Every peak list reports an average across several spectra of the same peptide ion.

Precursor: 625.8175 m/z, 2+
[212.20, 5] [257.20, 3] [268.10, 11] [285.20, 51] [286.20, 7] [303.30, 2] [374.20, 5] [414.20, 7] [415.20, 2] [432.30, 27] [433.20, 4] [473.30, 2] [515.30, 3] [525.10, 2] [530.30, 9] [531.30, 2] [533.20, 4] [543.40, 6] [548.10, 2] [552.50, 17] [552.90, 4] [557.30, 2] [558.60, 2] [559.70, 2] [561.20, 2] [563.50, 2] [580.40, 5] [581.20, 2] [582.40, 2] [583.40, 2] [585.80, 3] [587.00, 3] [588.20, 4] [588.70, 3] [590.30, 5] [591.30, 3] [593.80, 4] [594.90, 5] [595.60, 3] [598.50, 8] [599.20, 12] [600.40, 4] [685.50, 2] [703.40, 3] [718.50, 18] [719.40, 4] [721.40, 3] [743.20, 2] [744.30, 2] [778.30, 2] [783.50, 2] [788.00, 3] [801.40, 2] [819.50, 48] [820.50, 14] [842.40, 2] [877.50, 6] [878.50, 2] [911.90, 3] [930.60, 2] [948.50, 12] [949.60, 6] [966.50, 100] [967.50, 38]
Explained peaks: {"a2": 257.20, "b2": 285.20, "y2": 303.30, "y3": 374.20, "b3-H2O": 414.20, "b3-H2O iso1": 415.20, "b3": 432.30, "b3 iso1": 433.20, "y4": 473.30, "b4-H2O": 515.30, "y5": 530.30, "y5 iso1": 531.30, "b4": 533.20, "y10 2+": 552.50, "b6-H2O": 703.40, "y7": 718.50, "y7 iso1": 719.40, "b6": 721.40, "y8": 819.50, "y8 iso1": 820.50, "b8": 877.50, "b8 iso1": 878.50, "b9": 948.50, "y9": 966.50, "y9 iso1": 967.50}
Rank 1: FHFTTSGVAQR (0.99)
PTMs: none; Formula: C56H83N17O16; Explained intensity: 73%; Backbone bonds with an ion: 8 of 10; Protein's organism: Schizosaccharomyces pombe; Residues the ladder does not order: T5-S6, Q10-R11

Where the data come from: The sample was taken from Schizosaccharomyces pombe. The data were collected using CID fragmentation. Fragment tolerance: 0.5 m/z.